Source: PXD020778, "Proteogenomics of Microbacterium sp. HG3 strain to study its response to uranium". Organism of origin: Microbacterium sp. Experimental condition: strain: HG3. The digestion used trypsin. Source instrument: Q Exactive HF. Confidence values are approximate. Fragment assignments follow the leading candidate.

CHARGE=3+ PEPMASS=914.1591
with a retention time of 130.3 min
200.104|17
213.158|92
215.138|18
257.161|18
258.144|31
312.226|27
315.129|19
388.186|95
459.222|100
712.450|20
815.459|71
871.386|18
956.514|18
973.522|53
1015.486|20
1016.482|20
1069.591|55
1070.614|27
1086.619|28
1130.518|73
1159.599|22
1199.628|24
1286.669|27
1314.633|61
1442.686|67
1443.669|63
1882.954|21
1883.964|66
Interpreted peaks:
* 200.104 = int AQ
* 213.158 = int LV
* 215.138 = int LT
* 388.186 = b3+
* 459.222 = b4+
* 712.450 = y6-NH3+
* 956.514 = y8-NH3+
* 1015.486 = b9+
* 1016.482 = b9+ isotope
* 1069.591 = y9-NH3+
* 1086.619 = y9+
* 1130.518 = b10+
* 1314.633 = b12+
* 1442.686 = b13+
* 1882.954 = b17+
Match: [Gln->pyro-Glu]-QYLALGDRDDLAQLVLDELALTRR
Certainty: 0.90
Monoisotopic mass: 2739.4555 Da
Intensity explained: 60%
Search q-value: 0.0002
Observed mass: 2739.455 Da